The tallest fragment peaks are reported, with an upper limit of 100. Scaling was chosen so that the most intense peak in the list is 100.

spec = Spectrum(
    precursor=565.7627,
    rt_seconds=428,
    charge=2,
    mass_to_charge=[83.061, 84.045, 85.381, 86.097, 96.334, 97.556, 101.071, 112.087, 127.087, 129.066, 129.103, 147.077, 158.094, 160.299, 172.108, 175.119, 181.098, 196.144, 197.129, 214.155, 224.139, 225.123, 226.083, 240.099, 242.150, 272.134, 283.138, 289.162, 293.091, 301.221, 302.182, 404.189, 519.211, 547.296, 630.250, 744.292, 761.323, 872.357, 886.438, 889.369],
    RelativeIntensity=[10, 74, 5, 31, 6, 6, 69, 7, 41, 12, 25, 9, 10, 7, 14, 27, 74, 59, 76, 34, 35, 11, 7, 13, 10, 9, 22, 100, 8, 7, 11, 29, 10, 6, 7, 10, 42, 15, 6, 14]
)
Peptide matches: {"QLQNQDDNR": "99%"}
Modifications: none
Elemental formula: C43H71N17O19
Error: -0.3 ppm
Bonds covered: 6 of 8
Precursor neutral mass: 1129.511 Da
Termini: one end was not made by the enzyme
Peak labels: 175.12 = y1; 289.16 = y2; 404.19 = y3; 519.21 = y4; 761.32 = y6; 889.37 = y7; 242.15 = b2; 158.09 = y1-NH3; 272.13 = y2-NH3; 630.25 = y5-NH3; 744.29 = y6-NH3; 872.36 = y7-NH3; 224.14 = b2-H2O; 225.12 = b2-NH3; 101.07 = a1; 214.16 = a2; 84.05 = imm(Q-NH3); 86.10 = imm(L/I); 112.09 = imm(R-NH3)

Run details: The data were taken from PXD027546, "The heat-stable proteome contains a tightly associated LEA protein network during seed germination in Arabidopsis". The sample was sourced from Arabidopsis thaliana. The study follows Arabidopsis seed germination over 72 hours, from dry seed through 24, 36, 48, 60 and 72 hours after imbibition. It focuses on the heat-stable proteome, including late embryogenesis abundant proteins, alongside primary metabolites. Three biological replicates per time point were used for proteomics. Sample details: strain: Col-0; genotype: wild type; extract: heat-stable protein fraction. The protease used was trypsin. Acquisition details: instrument Q Exactive HF, fragmentation HCD.